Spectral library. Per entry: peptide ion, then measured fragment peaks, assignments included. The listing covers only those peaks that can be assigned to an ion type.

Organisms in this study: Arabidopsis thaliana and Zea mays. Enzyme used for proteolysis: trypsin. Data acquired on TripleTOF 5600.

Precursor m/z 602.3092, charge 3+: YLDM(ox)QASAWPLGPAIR
136.080 = 176 "a1"
159.094 = 559 "immonium W"
226.117 = 147 "int(GPA)"
268.164 = 118 "int(PLG)"
277.158 = 96 "b2"
362.235 = 176 "y7^2+"
439.276 = 125 "y4-17"
456.290 = 457 "y4"
496.288 = 235 "y5-17"
513.311 = 823 "y5"
539.216 = 148 "b4"
626.409 = 537 "y6"
723.451 = 1000 "y7"
738.318 = 118 "b6"
807.319 = 147 "b7-18"
878.375 = 206 "b8-18"
896.379 = 266 "b8"
1082.479 = 147 "b9"
Probability correct: 99%

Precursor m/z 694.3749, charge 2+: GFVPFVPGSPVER
175.122 = 64 "y1"
177.108 = 51 "a2"
344.194 = 191 "int(FVP)"
401.218 = 110 "b4"
500.284 = 119 "y4"
548.282 = 82 "b5"
570.303 = 51 "y5-17"
619.356 = 66 "a6"
644.343 = 177 "y6"
647.353 = 78 "b6"
724.368 = 64 "y7-17"
741.380 = 1000 "y7"
840.446 = 127 "y8"
987.547 = 143 "y9"
1084.558 = 662 "y10"
1084.602 = 179 "b11"
1183.646 = 47 "y11"
Probability correct: 99%

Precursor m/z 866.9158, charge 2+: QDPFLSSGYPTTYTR
226.088 = 208 "b2-18"
324.130 = 619 "b3-17"
463.215 = 135 "int(YPTT)"
738.367 = 1000 "y6"
857.932 = 202 "precursor-18^2+"
858.403 = 336 "precursor-17^2+"
901.434 = 153 "y7"
958.465 = 478 "y8"
977.442 = 202 "b9-18"
995.478 = 135 "b9"
1028.479 = 203 "y9-17"
1045.462 = 135 "y9"
1132.516 = 552 "y10"
1245.594 = 135 "y11"
1489.735 = 491 "y13"
Probability correct: 99%

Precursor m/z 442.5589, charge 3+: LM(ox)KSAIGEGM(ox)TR
187.073 = 58 "int(GE)"
261.131 = 130 "b2"
276.165 = 101 "y2"
359.206 = 87 "b7^2+"
416.231 = 232 "y4-64"
423.216 = 87 "y3"
436.557 = 72 "precursor-18^3+"
480.226 = 681 "y4"
519.300 = 80 "a5"
529.281 = 87 "b5-18"
533.271 = 261 "y10^2+"
547.298 = 304 "b5"
602.298 = 507 "y6-64"
609.269 = 221 "y5"
632.391 = 515 "a6"
648.272 = 188 "y6-18"
660.380 = 188 "b6"
666.297 = 1000 "y6"
779.360 = 58 "y7"
786.412 = 33 "y8-64"
919.427 = 29 "y9-18"
937.456 = 87 "y9"
1212.570 = 261 "y11"
Probability correct: 99%

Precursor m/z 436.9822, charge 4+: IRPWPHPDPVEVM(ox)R
253.173 = 177 "b2-17"
270.202 = 303 "b2"
322.159 = 213 "y2"
357.227 = 566 "y3-64"
421.228 = 177 "y3"
486.272 = 998 "y4-64"
532.273 = 125 "y4-18"
533.256 = 161 "y4-17"
550.266 = 615 "y4"
553.333 = 178 "b4"
632.385 = 268 "b5-18"
650.369 = 151 "b5"
729.375 = 71 "y6-17"
787.439 = 187 "b6"
999.515 = 1000 "b8"
1096.568 = 497 "b9"
Probability correct: 99%